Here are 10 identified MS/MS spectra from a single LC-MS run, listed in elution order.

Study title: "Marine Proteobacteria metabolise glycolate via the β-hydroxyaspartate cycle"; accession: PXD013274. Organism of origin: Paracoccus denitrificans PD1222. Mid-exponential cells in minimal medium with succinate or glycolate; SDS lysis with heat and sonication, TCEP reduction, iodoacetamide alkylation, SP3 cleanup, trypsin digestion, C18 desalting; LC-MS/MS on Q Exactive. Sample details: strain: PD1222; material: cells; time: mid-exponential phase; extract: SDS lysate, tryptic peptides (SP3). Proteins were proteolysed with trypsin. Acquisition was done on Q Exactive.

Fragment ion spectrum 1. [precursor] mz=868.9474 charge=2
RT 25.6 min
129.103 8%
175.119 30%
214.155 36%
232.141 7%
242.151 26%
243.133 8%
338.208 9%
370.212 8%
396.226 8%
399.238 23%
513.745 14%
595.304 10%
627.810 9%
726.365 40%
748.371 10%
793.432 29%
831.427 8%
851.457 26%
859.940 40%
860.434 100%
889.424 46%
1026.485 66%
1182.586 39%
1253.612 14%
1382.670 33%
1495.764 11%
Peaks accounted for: 175.119 is y(1) +R, 726.365 is y(6), 889.424 is y(7) +Y, 1026.485 is y(8) +H, 513.745 is y(8)(2+), 1182.586 is y(10) +GV, 1253.612 is y(11) +A, 1382.670 is y(12) +E, 1495.764 is y(13) +L, 748.371 is y(13)(2+), 242.151 is b(2) +QL, 338.208 is b(3)-NH3, 595.304 is b(6)-NH3, 831.427 is b(8)-NH3, 214.155 is a(2), 859.940 is precursor-H2O(2+), 860.434 is precursor-NH3(2+), 243.133 is internal LE
Ranking:
1) QLLEAGVHYGHQTQR 0.99
Modified residues: none; Measured neutral mass: 1735.880 Da; Residues the ladder does not order: Q1-L2, G6-V7, G10-Q14

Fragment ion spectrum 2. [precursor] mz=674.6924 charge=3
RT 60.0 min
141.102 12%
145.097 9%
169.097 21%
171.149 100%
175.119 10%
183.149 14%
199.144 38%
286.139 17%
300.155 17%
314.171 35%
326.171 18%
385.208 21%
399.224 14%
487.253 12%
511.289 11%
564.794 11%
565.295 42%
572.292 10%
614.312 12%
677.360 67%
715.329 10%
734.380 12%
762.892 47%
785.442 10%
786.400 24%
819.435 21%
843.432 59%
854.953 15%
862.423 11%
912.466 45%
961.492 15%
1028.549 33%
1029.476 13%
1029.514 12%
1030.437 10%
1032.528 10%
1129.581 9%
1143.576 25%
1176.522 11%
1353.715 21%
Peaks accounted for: 175.119 is y(1) +R, 843.432 is y(8), 1028.549 is y(10) +GK, 1143.576 is y(11) +D, 572.292 is y(11)(2+), 1353.715 is y(13) +PI, 677.360 is y(13)(2+), 734.380 is y(14)(2+) +N, 762.892 is y(15)(2+) +G, 819.435 is y(16)(2+) +L, 854.953 is y(17)(2+) +A, 912.466 is y(18)(2+) +D, 199.144 is b(2) +VV, 314.171 is b(3) +D, 385.208 is b(4) +A, 171.149 is a(2), 286.139 is internal VDA, 300.155 is internal DAL, 326.171 is internal PID, 399.224 is internal VDAL, 511.289 is internal PIDGK
Ranking:
1) VVDALGNPIDGKGPLNASER 0.99
Modified residues: none; Measured neutral mass: 2021.055 Da; Residues the ladder does not order: P8-I9, G11-K12, G13-E19

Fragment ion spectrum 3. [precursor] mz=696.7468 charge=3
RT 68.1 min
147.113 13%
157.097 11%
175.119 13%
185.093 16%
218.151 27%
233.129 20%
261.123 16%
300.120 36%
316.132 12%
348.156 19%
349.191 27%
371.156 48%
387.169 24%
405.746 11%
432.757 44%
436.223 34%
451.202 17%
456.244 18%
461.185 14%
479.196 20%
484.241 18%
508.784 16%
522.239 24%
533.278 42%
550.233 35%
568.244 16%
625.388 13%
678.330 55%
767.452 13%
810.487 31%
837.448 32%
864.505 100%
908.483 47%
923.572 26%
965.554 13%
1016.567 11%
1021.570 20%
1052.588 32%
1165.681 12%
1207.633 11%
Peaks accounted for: 175.119 is y(1) +R, 767.452 is y(7), 864.505 is y(8) +P, 432.757 is y(8)(2+), 965.554 is y(9) +T, 1052.588 is y(10) +S, 1165.681 is y(11) +L, 810.487 is b(8), 405.746 is b(8)(2+), 923.572 is b(9) +L
Ranking:
1) KVIVGQNALLSTPAASHLIR 0.90
Modified residues: none; Measured neutral mass: 2087.219 Da; Residues the ladder does not order: K1-A8, A14-I19

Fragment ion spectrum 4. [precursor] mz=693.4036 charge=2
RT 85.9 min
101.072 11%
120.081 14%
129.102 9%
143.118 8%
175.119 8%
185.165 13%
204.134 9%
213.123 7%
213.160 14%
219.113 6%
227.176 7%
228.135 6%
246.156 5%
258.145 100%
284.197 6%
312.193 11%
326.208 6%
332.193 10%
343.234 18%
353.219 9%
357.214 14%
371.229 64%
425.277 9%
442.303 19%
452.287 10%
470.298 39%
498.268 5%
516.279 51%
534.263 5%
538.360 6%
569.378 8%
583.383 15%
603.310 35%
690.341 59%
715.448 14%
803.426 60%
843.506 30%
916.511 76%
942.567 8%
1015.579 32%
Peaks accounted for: 204.134 is y(2) +GK, 332.193 is y(4) +GA, 516.279 is y(6) +PS, 603.310 is y(7) +S, 690.341 is y(8) +S, 803.426 is y(9) +L, 916.511 is y(10) +I, 1015.579 is y(11) +V, 258.145 is b(3) +SGL, 371.229 is b(4) +L, 470.298 is b(5) +V, 583.383 is b(6) +I, 129.102 is y(1)-H2O, 498.268 is y(6)-H2O, 353.219 is b(4)-H2O, 452.287 is b(5)-H2O, 343.234 is a(4), 442.303 is a(5), 185.165 is internal LV-CO, 213.160 is internal LV, 227.176 is internal LL, 284.197 is internal GLL
Ranking:
1) SGLLVILSSPSGAGK 0.99
Modified residues: none; Measured neutral mass: 1384.793 Da; Residues the ladder does not order: S1-L3, P10-S11, G12-A13, G14-K15

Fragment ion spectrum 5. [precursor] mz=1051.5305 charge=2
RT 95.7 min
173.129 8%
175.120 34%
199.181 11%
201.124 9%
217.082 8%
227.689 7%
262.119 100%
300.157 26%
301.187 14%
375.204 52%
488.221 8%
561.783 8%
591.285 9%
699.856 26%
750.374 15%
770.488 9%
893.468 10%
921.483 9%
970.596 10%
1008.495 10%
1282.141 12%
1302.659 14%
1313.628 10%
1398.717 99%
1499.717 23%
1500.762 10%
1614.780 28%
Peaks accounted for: 175.120 is y(1) +R, 893.468 is y(7), 1008.495 is y(8) +D, 1398.717 is y(12), 699.856 is y(12)(2+), 750.374 is y(13)(2+) +T, 1614.780 is y(14) +D, 262.119 is b(2) +FN, 375.204 is b(3) +I, 217.082 is internal DT
Ranking:
1) FNIIDTPGHVDFTIEVER 0.90
Modified residues: none; Measured neutral mass: 2101.046 Da; Residues the ladder does not order: F1-N2, P7-V10, F12-E17

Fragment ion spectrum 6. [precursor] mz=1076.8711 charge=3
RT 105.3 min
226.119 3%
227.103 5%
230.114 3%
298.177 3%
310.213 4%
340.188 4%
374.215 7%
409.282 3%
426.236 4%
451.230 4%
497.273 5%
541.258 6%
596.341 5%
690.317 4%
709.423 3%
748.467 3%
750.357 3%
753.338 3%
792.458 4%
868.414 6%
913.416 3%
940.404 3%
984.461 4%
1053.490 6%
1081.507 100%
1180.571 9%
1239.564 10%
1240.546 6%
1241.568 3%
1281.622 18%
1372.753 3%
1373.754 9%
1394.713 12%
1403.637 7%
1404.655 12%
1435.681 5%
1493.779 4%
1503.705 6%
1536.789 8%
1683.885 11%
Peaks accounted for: 374.215 is y(3) +AQR, 750.357 is y(6) +FND, 913.416 is y(7) +Y, 984.461 is y(8) +A, 1081.507 is y(9) +P, 541.258 is y(9)(2+), 1180.571 is y(10) +V, 1281.622 is y(11) +T, 1394.713 is y(12) +I, 1493.779 is y(13) +V, 690.317 is b(6), 940.404 is b(8) +SY, 1053.490 is b(9) +L, 1239.564 is b(11) +GE, 1435.681 is b(13) +PV, 868.414 is b(16)(2+) +TQA, 227.103 is internal EP, 230.114 is internal TQ, 298.177 is internal PVT, 426.236 is internal PVTQ, 497.273 is internal PVTQA, 596.341 is internal PVTQAV
Ranking:
1) MKETAESYLGEPVTQAVITVPAYFNDAQR 0.99
Modified residues: none; Measured neutral mass: 3227.591 Da; Residues the ladder does not order: M1-E6, S7-Y8, G10-E11, P12-V13, T14-A16, F24-D26, A27-R29

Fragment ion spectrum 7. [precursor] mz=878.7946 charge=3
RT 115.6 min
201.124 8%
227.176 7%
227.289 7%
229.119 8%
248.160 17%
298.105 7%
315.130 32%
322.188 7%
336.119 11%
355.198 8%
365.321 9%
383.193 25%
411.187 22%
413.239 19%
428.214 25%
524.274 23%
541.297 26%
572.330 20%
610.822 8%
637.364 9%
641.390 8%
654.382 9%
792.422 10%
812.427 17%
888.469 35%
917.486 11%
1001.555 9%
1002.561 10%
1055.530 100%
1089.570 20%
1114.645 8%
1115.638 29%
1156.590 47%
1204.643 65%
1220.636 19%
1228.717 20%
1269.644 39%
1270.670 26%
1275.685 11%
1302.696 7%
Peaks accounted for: 322.188 is y(2) +FR, 572.330 is y(4) +HL, 1055.530 is y(9), 1269.644 is y(11) +LT, 812.427 is y(15)(2+), 315.130 is b(3) +QAD, 428.214 is b(4) +I, 541.297 is b(5) +L, 654.382 is b(6) +I, 298.105 is b(3)-NH3, 411.187 is b(4)-NH3, 524.274 is b(5)-NH3, 201.124 is internal DI-CO, 227.176 is internal IL, 229.119 is internal DI, 355.198 is internal PTGV, 413.239 is internal ADIL
Ranking:
1) QADILILDEPTGVLTPAEADHLFR 0.90
Modified residues: none; Measured neutral mass: 2633.362 Da; Residues the ladder does not order: Q1-D3, L7-E9, P10-V13, L14-T15, P16-D20, H21-L22, F23-R24

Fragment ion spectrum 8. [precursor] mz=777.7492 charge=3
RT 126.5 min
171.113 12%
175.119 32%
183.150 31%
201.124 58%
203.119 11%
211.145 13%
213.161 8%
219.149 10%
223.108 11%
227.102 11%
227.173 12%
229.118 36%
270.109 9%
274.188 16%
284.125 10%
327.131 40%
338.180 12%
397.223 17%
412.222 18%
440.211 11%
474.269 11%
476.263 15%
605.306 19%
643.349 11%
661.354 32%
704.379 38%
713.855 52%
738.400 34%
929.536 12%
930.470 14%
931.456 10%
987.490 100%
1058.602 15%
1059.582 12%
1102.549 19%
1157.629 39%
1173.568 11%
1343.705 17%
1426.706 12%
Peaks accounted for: 175.119 is y(1) +R, 274.188 is y(2) +V, 474.269 is y(4) +AE, 605.306 is y(5) +M, 704.379 is y(6) +V, 930.470 is y(8) +PE, 987.490 is y(9) +G, 1426.706 is y(14), 713.855 is y(14)(2+), 661.354 is b(6)-H2O, 270.109 is internal PGD, 284.125 is internal GPE, 327.131 is internal PGDG, 440.211 is internal PGDGI
Ranking:
1) TTYSLLILPGDGIGPEVMAEVR 0.90
Modified residues: none; Measured neutral mass: 2330.226 Da; Residues the ladder does not order: T1-L8, P9-I13, P15-E16, A19-E20

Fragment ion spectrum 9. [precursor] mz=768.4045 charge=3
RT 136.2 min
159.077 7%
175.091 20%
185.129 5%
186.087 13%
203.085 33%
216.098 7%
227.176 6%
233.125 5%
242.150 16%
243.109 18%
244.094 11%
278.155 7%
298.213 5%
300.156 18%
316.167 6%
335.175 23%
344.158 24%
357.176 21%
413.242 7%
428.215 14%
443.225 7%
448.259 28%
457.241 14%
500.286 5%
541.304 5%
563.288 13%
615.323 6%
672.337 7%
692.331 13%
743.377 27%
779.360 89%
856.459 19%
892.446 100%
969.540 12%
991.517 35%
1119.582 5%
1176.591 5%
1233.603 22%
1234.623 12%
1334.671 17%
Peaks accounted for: 278.155 is y(2) +MK, 335.175 is y(3) +G, 448.259 is y(4) +L, 563.288 is y(5) +D, 692.331 is y(6) +E, 779.360 is y(7) +S, 892.446 is y(8) +I, 991.517 is y(9) +V, 1119.582 is y(10) +Q, 1176.591 is y(11) +G, 1233.603 is y(12) +G, 1334.671 is y(13) +T, 203.085 is b(2) +AM, 316.167 is b(3) +L, 672.337 is b(6) +QDI, 743.377 is b(7) +A, 856.459 is b(8) +I, 969.540 is b(9) +L, 175.091 is a(2), 159.077 is internal TG, 185.129 is internal IA, 186.087 is internal GQ, 216.098 is internal TGG, 227.176 is internal IL, 242.150 is internal LQ, 243.109 is internal GGQ, 244.094 is internal QD, 298.213 is internal IAI, 300.156 is internal DIA, 344.158 is internal TGGQ, 357.176 is internal LQD, 413.242 is internal DIAI, 428.215 is internal QDIA
Ranking:
1) AMLQDIAILTGGQVISEDLGMK 0.99
Modified residues: none; Measured neutral mass: 2302.192 Da; Residues the ladder does not order: A1-M2, Q4-I6, M21-K22

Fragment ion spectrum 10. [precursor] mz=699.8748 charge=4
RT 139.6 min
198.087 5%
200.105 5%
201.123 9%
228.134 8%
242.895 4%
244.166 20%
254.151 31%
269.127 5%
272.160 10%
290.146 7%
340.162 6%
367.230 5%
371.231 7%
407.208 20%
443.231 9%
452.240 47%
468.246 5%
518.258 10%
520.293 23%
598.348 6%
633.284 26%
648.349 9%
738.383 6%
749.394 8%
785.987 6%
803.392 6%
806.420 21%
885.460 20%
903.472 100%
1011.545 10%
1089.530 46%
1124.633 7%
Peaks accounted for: 407.208 is y(3) +TMR, 520.293 is y(4) +L, 648.349 is y(5) +Q, 749.394 is y(6) +T, 806.420 is y(7) +G, 903.472 is y(8) +P, 452.240 is y(8)(2+), 1089.530 is y(10) +GE, 272.160 is b(3) +GTL, 371.231 is b(4) +V, 1011.545 is b(11), 1124.633 is b(12) +I, 885.460 is y(8)-H2O, 443.231 is y(8)-H2O(2+), 254.151 is b(3)-H2O, 468.246 is b(5)-NH3, 244.166 is a(3), 201.123 is internal SI, 228.134 is internal NI
Ranking:
1) GTLVNIGEAVGIIAAQSIGEPGTQLTMR 0.90
Modified residues: none; Measured neutral mass: 2795.470 Da; Residues the ladder does not order: G1-L3, N5-G11, I13-I18, G19-E20, T26-R28